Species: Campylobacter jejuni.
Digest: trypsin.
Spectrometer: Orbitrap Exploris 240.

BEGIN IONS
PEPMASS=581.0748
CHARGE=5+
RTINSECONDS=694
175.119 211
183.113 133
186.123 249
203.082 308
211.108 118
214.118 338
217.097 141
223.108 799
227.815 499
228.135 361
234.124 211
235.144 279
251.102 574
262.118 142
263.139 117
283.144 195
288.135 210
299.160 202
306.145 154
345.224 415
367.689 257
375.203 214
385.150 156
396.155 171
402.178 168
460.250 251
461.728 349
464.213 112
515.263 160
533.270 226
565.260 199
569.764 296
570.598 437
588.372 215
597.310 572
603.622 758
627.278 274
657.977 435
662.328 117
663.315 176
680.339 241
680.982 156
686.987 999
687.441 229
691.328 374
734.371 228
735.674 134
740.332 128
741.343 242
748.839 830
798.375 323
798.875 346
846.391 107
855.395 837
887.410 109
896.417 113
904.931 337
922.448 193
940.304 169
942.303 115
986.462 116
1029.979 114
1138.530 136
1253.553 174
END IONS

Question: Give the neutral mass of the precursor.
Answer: 2900.338 Da; that is (m/z − 1.00728) times 5.

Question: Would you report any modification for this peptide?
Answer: The answer is no.

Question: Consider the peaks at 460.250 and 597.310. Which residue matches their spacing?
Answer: Gap 137.060: histidine (H), residue mass 137.059.

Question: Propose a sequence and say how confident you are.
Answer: LNFSAFYSYVNVDKDTDSTHHDAVR
Confidence in the match: confident, 99%

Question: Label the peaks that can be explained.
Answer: y1 (175.119), y3 (345.224), y4 (460.250), y5 (597.310), y5++ (299.160), y6 (734.371), y6++ (367.689), y8 (922.448), y8++ (461.728), y10 (1138.530), y10++ (569.764), y11 (1253.553), y11++ (627.278), y12++ (691.328), y13++ (748.839), y14++ (798.375), y15++ (855.395), y15+++ (570.598), y16++ (904.931), y16+++ (603.622), y17++ (986.462), y17+++ (657.977), y18++ (1029.979), y18+++ (686.987), y19+++ (741.343), b2 (228.135), b3 (375.203), b5 (533.270), b6 (680.339), y13-NH3++ (740.332), y15-H2O++ (846.391), y16-NH3++ (896.417), b2-NH3 (211.108), b5-H2O (515.263), b6-H2O (662.328), b6-NH3 (663.315), int VN-CO (186.123), int VN (214.118), int YS-CO (223.108), int NF-CO (234.124), int YV-CO (235.144), int YS (251.102), int NF (262.118), int YV (263.139), int FSA-H2O (288.135), int FSA (306.145), int SYVN (464.213), y14++ isotope (798.875)

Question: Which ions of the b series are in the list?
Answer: b2, b3, b5 and b6.

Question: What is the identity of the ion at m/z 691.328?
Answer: At m/z 691.328 the ion is y12++, which denotes the last 12 residues (KDTDSTHHDAVR), charge 2+.

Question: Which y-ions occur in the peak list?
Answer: y1, y3, y4, y5, y6, y8, y10, y11, y12, y13, y14, y15, y16, y17, y18 and y19.